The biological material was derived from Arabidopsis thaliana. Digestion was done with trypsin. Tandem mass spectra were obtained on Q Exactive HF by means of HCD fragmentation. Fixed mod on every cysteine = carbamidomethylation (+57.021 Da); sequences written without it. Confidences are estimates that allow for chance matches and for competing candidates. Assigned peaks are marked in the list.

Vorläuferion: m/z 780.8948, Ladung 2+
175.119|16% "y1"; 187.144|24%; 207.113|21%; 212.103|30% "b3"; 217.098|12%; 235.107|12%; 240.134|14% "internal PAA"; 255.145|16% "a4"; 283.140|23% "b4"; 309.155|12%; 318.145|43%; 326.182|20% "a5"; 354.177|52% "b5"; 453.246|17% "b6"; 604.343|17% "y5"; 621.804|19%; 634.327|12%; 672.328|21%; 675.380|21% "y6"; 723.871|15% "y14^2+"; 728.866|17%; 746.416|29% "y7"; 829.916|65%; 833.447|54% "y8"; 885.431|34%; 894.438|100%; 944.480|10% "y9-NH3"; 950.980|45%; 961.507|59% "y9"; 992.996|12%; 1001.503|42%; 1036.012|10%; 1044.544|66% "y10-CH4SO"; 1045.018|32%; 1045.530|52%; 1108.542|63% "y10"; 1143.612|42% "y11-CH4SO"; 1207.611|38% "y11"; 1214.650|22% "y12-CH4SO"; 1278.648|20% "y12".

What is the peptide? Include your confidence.
GGPAAVM[Oxidation]QSAATTNIR
Posterior probability: 99%

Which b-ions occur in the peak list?
b3, b4, b5 and b6.

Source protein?
Late embryogenesis abundant protein 32 (ECP31, Q9LJ95), residues 52 to 67 (not unique: other genes encoding it, 2).